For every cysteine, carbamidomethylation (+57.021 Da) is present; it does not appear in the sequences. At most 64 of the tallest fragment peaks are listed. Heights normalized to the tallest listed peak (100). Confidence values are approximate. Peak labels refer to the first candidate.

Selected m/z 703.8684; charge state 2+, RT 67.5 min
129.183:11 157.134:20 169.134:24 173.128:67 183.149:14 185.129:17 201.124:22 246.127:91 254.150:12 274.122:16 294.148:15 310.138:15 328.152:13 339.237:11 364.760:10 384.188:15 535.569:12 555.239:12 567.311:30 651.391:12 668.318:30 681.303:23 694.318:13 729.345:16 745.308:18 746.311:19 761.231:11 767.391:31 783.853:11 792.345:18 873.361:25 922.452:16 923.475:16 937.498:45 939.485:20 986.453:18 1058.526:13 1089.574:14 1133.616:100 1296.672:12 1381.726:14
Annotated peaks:
mz,ion
555.239,y4
668.318,y5
767.391,y6
937.498,y8
1133.616,y10
567.311,y10++
274.122,b2
246.127,a2
254.150,PVG internal
Peptide candidates: {"CIPVGLVIGYCR": "90%"}
Monoisotopic mass: 1405.7210 Da
Share of listed intensity explained: 40%
Bond coverage: 5 of 11
Observed mass: 1405.722 Da

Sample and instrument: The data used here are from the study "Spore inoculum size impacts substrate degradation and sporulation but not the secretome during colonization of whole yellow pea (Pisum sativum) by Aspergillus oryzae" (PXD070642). The study covers Lathyrus oleraceus and Aspergillus oryzae RIB40. Recorded for this sample: material: aqueous extract of colonized pea; time: 7 days; medium: whole yellow pea (solid-state fermentation). The peptides come from proteins digested with trypsin. MS used: Orbitrap Exploris 480.